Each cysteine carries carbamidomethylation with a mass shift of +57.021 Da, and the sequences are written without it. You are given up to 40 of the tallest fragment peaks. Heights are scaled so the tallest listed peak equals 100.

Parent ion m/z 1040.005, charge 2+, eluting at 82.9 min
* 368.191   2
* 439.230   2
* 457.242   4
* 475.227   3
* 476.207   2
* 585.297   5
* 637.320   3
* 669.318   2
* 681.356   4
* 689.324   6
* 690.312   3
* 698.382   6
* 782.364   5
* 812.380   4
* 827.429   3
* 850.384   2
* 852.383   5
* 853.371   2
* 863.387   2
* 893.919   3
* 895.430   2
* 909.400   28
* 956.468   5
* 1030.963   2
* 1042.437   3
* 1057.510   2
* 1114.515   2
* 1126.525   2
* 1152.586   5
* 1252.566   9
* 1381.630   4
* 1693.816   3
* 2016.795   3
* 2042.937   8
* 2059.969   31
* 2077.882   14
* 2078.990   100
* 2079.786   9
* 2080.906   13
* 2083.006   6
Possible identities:
  GNTLAQLEETLGYDVNDAR, 99%
Chemical formula: C87H139N25O34; Share of listed intensity explained: 62%; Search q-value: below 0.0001; Observed mass: 2077.995 Da; Order taken from the database: G1-L4, D14-V15, N16-R19
Labelled peaks: b4-H2O 368.191, b5-H2O 439.230, b5 457.242, y4 475.227, b6 585.297, b7-NH3 681.356, y6 689.324, b7 698.382, b8 827.429, y7 852.383, y16-NH3++ 895.430, y8 909.400, b9 956.468, b10 1057.510, b11-H2O 1152.586, y11 1252.566, y12 1381.630, y15 1693.816, parent 2078.990

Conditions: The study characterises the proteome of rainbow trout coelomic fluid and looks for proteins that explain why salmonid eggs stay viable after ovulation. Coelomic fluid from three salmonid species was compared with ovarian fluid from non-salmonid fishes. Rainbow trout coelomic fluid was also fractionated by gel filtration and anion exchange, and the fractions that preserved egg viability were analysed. The digest was prepared with trypsin. Data were collected on timsTOF Pro.